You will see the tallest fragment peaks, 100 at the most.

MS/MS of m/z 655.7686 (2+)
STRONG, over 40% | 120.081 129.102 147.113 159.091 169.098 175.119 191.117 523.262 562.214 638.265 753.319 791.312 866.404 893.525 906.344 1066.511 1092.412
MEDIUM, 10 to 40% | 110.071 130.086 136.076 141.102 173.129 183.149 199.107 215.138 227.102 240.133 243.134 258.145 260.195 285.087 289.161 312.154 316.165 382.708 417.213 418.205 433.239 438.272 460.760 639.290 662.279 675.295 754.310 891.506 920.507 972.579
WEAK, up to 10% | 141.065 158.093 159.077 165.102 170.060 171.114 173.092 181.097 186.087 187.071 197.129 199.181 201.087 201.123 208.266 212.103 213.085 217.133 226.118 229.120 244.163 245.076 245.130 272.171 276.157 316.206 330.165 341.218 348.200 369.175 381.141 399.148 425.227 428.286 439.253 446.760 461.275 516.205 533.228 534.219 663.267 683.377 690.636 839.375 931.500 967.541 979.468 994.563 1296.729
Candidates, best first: {"AFWDEEDENR": "99%"}
PTMs: none
Formula: C56H75N15O22
Monoisotopic mass: 1309.5211 Da
Precursor mass error: +1.2 ppm
Matched intensity: 27%
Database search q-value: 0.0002
Protein: Proteasome assembly chaperone 1 (552102, A0A7M7TFU1)
Precursor neutral mass: 1309.523 Da
Order taken from the database: A1-F2
Assigned peaks: 120.08 (immonium F) | 158.09 (y1-NH3) | 159.09 (immonium W) | 175.12 (y1) | 191.12 (a2) | 289.16 (y2) | 418.21 (y3) | 516.21 (y4-NH3) | 533.23 (y4) | 662.28 (y5) | 791.31 (y6) | 906.34 (y7) | 1092.41 (y8)
Probable co-eluting peptide: LESLIDDGQYR, charge 2, m/z 654.83; its peaks: 243.13 (b2) | 330.17 (b3) | 523.26 (y4) | 753.32 (y6) | 866.40 (y7) | 1066.51 (y9)

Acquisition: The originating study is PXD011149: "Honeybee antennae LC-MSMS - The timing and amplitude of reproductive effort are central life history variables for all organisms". The analysed material came from Apis mellifera. The proteins were cleaved with trypsin. Data acquired on Q Exactive.